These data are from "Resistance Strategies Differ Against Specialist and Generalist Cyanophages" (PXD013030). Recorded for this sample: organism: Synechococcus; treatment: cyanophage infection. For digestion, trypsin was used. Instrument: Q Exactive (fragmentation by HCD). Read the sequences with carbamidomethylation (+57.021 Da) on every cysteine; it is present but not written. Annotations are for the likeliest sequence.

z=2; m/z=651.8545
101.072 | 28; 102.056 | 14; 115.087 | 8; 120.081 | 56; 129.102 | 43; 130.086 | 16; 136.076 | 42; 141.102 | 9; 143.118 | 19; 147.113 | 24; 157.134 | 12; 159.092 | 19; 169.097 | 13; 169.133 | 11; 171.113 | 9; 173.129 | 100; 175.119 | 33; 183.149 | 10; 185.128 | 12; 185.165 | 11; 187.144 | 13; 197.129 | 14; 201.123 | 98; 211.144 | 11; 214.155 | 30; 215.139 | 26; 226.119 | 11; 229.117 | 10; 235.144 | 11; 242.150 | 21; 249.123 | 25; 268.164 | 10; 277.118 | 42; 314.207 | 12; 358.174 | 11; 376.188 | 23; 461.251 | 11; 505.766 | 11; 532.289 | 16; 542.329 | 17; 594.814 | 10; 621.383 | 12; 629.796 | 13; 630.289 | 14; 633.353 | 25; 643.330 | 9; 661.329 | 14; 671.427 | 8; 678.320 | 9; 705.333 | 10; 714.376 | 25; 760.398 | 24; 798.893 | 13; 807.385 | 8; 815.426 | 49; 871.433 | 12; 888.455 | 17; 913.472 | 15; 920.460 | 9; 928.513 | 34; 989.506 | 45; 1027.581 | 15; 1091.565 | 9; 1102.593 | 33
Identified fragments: {"y1 +K": 147.113, "y3 +WQ": 461.251, "y4 +A": 532.289, "y5 +E": 661.329, "y6 +V": 760.398, "y7 +Q": 888.455, "y8 +T": 989.506, "y9 +I": 1102.593, "b2 +TV": 201.123, "b3 +I": 314.207, "y1-H2O": 129.102, "y1-NH3": 130.086, "y7-NH3": 871.433, "a2": 173.129, "immonium Q": 101.072, "immonium E": 102.056, "immonium W": 159.092}
Plausible peptides:
- TVITQVEAWQK	99%
Modified residues: none | Elemental formula: C59H95N15O18 | Theoretical neutral mass: 1301.6980 Da | Mass error: -2.7 ppm | Cleavages seen: 8 of 10 | Observed mass: 1301.694 Da | Residues whose order the peaks leave open: T1-V2, W9-Q10